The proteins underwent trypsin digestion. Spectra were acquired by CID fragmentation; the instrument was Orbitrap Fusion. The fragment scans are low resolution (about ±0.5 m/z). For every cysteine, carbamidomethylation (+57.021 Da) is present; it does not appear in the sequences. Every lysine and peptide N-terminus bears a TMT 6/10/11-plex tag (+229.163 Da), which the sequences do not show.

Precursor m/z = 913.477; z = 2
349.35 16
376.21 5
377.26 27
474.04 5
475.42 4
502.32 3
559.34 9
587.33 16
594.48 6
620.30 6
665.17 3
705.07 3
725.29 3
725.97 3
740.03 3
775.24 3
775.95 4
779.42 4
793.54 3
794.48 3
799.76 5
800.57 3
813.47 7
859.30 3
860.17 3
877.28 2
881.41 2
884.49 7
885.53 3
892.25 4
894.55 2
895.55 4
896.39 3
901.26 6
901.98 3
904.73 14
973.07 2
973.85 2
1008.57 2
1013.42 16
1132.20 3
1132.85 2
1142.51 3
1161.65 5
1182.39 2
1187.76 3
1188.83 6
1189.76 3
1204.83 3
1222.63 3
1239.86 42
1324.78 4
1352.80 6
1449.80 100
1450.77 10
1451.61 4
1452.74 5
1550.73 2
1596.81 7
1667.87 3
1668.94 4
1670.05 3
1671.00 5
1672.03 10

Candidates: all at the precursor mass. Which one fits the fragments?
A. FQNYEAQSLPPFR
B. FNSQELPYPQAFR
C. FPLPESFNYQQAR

C
Matching the b and y ions to the spectrum gives 3 for A, 3 for B and 17 for C.

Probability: 0.99
Explained peaks: y4+ = 502.32; y5+ = 665.17; y6+ = 779.42; y8+ = 1013.42; y9+ = 1142.51; y10+ = 1239.86; y10++ = 620.30; y11+ = 1352.80; y12+ = 1449.80; b1+ = 377.26; b3+ = 587.33; b5+ = 813.47; b8+ = 1161.65; b9+ = 1324.78; b10+ = 1452.74; y10-NH3+ = 1222.63; a1+ = 349.35; a3+ = 559.34; p-H2O++ = 904.73; y12+ M+1 = 1450.77